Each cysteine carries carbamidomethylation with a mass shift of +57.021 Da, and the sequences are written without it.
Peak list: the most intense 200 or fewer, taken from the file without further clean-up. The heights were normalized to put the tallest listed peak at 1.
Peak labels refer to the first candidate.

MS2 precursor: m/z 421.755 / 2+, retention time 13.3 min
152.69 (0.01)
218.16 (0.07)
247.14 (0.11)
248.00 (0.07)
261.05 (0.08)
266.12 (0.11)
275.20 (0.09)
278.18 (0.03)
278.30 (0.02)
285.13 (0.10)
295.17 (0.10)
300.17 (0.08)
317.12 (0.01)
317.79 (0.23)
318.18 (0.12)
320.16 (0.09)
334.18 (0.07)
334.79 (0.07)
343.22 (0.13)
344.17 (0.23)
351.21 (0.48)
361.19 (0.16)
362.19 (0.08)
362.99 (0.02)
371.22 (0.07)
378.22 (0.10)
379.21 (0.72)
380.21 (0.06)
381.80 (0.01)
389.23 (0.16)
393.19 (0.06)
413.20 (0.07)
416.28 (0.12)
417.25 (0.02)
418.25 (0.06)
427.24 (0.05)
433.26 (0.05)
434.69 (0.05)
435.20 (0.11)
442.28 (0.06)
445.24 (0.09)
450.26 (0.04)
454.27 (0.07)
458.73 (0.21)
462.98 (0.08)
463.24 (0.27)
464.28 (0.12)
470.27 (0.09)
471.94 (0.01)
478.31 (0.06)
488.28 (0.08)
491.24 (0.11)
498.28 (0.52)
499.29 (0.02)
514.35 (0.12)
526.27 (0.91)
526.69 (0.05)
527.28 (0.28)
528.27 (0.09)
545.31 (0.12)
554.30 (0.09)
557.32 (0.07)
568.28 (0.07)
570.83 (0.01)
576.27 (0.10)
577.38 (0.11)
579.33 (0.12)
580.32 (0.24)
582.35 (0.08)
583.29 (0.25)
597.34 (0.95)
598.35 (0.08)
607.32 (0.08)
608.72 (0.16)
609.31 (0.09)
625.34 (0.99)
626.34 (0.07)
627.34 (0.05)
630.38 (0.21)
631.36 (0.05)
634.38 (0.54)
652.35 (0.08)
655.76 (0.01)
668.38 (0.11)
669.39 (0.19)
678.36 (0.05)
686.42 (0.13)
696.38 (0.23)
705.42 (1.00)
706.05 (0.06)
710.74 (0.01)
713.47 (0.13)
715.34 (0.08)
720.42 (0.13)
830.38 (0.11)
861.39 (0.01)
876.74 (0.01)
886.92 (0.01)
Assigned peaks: 464.28 y4, 577.38 y5 +L, 705.42 y7 +GA, 266.12 b3 +HGA, 379.21 b4 +L, 526.27 b5 +F, 625.34 b6 +V, 696.38 b7 +A, 361.19 b4-H2O, 607.32 b6-H2O, 678.36 b7-H2O, 351.21 a4, 498.28 a5, 597.34 a6, 668.38 a7, 318.18 int FVA, 380.21 b4 13C, 598.35 a6 13C
Interpretation: HGALFVAK (fairly high, 90%)
Mods: none; Formula: C40H63N11O9; Monoisotopic mass: 841.4810 Da; Explained intensity: 47%; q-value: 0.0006

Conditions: The peptides come from proteins digested with trypsin. Tandem mass spectra were obtained on timsTOF Pro.